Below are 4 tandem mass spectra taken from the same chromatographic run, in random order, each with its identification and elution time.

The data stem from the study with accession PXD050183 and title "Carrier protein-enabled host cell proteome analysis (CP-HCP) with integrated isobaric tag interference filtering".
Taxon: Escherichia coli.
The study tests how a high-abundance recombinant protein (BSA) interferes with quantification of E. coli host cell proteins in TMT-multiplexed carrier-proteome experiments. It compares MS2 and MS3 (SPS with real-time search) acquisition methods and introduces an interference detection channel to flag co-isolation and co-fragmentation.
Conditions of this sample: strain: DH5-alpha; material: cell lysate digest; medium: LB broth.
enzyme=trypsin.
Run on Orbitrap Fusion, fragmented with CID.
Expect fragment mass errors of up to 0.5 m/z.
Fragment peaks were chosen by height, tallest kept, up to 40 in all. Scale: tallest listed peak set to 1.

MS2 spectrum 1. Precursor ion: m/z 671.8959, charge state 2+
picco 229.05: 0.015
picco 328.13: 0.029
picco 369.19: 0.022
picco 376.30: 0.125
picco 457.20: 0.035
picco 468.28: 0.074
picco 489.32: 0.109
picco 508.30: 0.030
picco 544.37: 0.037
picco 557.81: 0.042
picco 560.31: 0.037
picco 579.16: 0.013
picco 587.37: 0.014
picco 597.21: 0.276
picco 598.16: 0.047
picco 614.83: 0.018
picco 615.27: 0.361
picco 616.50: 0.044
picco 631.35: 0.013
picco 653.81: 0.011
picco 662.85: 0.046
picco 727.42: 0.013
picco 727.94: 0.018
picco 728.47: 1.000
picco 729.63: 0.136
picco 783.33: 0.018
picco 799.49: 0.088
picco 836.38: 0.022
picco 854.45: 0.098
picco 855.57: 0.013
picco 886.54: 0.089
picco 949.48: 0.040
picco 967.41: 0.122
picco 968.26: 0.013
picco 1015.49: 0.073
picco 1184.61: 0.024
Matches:
#1 DLVESAPAALK[TMT6plex] | 0.99
Annotation: 728.47 = y5+, 615.27 = b6+, 597.21 = b6-H2O+, 729.63 = y5+ iso1, 376.30 = y1+, 967.41 = b10+, 489.32 = y2+, 854.45 = b9+, 886.54 = y7+, 799.49 = y6+, 1015.49 = y8+, 598.16 = b6-H2O+ iso1, 662.85 = parent-H2O++, 557.81 = y9++, 949.48 = b10-H2O+, 544.37 = b5+, 560.31 = y3+, 457.20 = b4+, 508.30 = y8++, 328.13 = b3+, 836.38 = b9-H2O+, 783.33 = b8+, 229.05 = b2+, 631.35 = y4+, 855.57 = b9+ iso1, 968.26 = b10+ iso1
RT: 22.8 min

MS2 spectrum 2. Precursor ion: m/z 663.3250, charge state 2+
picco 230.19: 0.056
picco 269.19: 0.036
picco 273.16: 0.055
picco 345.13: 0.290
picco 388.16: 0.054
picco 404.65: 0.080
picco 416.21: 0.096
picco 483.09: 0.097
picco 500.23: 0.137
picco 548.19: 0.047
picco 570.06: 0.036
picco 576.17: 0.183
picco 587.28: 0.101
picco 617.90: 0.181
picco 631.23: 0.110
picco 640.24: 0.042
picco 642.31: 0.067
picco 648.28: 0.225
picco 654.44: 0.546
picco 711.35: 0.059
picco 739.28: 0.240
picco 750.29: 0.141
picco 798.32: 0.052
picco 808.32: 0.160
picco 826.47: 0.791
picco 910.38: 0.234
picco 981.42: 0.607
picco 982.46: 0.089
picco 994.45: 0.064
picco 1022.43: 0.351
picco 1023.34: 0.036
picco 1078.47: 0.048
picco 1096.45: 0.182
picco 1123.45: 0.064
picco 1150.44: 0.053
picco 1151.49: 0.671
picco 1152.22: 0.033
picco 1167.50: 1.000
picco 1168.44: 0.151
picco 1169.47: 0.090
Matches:
#1 [TMT6plex]-DAC[Carbamidomethyl]YSPVER | 0.99
Annotation: 826.47 = b5+, 1151.49 = b8+, 981.42 = y8+, 654.44 = parent-H2O++, 1022.43 = b7+, 345.13 = b1+, 739.28 = b4+, 910.38 = y7+, 576.17 = b3+, 808.32 = b5-H2O+, 750.29 = y6+, 500.23 = y4+, 587.28 = y5+, 416.21 = b2+, 982.46 = y8+ iso1, 1123.45 = a8+, 994.45 = a7+, 711.35 = a4+, 388.16 = a2+, 798.32 = a5+, 548.19 = a3+, 1023.34 = b7+ iso1
RT: 15.2 min

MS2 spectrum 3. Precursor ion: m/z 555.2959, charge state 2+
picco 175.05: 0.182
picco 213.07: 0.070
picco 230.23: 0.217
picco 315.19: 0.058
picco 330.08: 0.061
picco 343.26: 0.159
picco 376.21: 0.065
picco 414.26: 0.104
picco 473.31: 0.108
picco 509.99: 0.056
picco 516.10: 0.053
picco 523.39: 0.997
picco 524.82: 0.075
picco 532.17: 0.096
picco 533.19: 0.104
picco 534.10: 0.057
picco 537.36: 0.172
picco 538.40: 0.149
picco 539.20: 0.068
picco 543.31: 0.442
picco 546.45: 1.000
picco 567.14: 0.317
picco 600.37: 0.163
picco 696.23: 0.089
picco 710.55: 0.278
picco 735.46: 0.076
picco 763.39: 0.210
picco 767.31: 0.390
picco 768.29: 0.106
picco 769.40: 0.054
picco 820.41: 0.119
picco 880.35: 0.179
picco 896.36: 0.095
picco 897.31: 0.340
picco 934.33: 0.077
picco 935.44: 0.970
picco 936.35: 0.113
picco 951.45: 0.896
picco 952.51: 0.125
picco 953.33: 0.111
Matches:
#1 [TMT6plex]-IAEGYGDR | 0.99
Annotation: 546.45 = parent-H2O++, 935.44 = b7+, 543.31 = b3+, 767.31 = y7+, 567.14 = y5+, 763.39 = b5+, 175.05 = y1+, 600.37 = b4+, 343.26 = b1+, 820.41 = b6+, 936.35 = b7+ iso1, 768.29 = y7+ iso1, 414.26 = b2+, 696.23 = y6+, 735.46 = a5+, 330.08 = y3-NH3+, 315.19 = a1+
RT: 14.5 min

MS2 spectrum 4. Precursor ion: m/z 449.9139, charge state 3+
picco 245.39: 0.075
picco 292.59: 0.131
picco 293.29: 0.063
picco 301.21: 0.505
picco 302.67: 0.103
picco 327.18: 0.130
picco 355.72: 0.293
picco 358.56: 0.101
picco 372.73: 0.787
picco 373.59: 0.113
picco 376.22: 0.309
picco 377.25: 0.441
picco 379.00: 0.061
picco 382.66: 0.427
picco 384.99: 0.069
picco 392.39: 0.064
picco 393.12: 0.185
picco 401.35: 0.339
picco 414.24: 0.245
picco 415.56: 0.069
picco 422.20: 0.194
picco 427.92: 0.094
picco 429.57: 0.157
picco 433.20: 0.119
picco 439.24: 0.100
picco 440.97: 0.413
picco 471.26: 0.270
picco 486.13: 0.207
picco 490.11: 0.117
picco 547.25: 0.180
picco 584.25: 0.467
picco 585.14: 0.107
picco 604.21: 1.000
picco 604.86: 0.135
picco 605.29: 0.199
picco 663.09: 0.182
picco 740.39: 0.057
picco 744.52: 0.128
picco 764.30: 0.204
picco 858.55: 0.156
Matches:
#1 [TMT6plex]-IQIC[Carbamidomethyl]GGLSDR | 0.99
Annotation: 604.21 = y6+, 584.25 = b3+, 377.25 = y3+, 382.66 = y7++, 401.35 = b5++, 471.26 = b2+, 486.13 = b7++, 764.30 = y7+, 547.25 = y5+, 429.57 = b6++, 858.55 = b6+, 744.52 = b4+, 490.11 = y4+, 585.14 = b3+ iso1, 302.67 = y6++, 439.24 = y8++, 392.39 = b5-H2O++
RT: 19.5 min